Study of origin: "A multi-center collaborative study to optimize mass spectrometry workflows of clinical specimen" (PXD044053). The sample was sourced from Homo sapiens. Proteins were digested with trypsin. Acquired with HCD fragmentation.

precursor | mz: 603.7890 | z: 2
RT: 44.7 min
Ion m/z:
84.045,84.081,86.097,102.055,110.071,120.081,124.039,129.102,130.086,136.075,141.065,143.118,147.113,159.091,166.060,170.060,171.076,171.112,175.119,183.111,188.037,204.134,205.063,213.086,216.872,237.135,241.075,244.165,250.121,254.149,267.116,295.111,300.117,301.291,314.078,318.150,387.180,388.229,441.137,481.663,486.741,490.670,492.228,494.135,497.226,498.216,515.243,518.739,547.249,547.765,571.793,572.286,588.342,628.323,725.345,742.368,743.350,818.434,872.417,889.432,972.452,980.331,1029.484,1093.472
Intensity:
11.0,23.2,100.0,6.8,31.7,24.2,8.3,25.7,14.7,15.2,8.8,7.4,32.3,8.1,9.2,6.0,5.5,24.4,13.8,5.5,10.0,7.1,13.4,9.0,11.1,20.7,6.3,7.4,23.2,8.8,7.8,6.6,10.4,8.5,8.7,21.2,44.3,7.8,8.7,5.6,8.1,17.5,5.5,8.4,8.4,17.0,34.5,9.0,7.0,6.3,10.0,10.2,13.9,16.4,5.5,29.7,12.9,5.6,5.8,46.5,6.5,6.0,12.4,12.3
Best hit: LGM(ox)FNIQHCK (prob. 99%)
Theoretical neutral mass: 1205.5685 Da
Cleavages seen: 9 of 9
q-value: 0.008
Source protein: Alpha-1-antitrypsin (SERPINA1, P01009)
Position in protein: 248-257
Ions assigned:
- 86.097: immonium L/I
- 889.432: y7
- 387.180: y3
- 515.243: y4
- 147.113: y1
- 110.071: immonium H
- 742.368: y6
- 129.102: y1-H2O
- 171.112: b2
- 120.081: immonium F
- 84.081: immonium K-NH3
- 250.121: y2
- 318.150: b3
- 498.216: y4-NH3
- 628.323: y5
- 130.086: y1-NH3
- 205.063: GM(ox) internal
- 1093.472: y9
- 84.045: immonium Q-NH3
- 571.793: precursor-CH4SO^2
- 518.739: y8^2
- 254.149: b3-CH4SO
- 497.226: y4-H2O
- 486.741: y8-CH4SO^2
- 267.116: M(ox)F-CO internal
- 143.118: a2
- 547.249: y9^2
- 295.111: M(ox)F internal
- 241.075: HC internal
- 872.417: y7-NH3
- 725.345: y6-NH3